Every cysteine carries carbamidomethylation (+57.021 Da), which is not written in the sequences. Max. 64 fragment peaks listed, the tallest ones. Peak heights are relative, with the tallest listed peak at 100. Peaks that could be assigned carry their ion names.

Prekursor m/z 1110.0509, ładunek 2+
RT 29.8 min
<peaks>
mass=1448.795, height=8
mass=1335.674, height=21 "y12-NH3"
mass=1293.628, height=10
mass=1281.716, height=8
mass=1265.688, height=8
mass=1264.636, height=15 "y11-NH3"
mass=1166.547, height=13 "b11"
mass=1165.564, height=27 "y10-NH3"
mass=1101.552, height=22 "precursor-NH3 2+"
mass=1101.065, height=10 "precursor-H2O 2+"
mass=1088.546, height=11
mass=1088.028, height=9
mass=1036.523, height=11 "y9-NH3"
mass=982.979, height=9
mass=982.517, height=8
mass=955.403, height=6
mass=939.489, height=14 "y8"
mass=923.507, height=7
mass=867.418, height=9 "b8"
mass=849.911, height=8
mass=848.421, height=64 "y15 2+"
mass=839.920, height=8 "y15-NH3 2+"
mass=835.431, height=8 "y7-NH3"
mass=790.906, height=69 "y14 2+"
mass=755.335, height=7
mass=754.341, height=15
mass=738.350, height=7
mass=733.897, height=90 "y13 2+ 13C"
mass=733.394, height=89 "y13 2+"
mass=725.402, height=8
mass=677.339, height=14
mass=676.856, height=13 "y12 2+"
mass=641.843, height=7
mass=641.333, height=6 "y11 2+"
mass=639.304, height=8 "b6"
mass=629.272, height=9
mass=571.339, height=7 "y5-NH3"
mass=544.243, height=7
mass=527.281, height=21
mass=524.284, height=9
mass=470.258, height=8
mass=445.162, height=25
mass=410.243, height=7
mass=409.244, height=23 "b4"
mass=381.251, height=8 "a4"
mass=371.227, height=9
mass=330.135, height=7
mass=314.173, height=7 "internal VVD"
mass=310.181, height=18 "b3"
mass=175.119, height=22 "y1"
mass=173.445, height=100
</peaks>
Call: [Gln->pyro-Glu]-QVVVDDDIAVENSTYTVGRR
Est. probability: 0.99
Formula: C94H151N27O35
Precursor mass error: +0.3 ppm
Cleavages seen: 10 of 19
Protein's organism: Fusobacterium nucleatum

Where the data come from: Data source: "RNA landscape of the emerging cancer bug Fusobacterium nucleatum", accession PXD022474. The analysed material came from Fusobacterium nucleatum subsp. nucleatum ATCC 23726. Experimental condition: strain: ATCC 23726. The protease used was trypsin. Fragmentation by HCD; spectra measured on Orbitrap Fusion.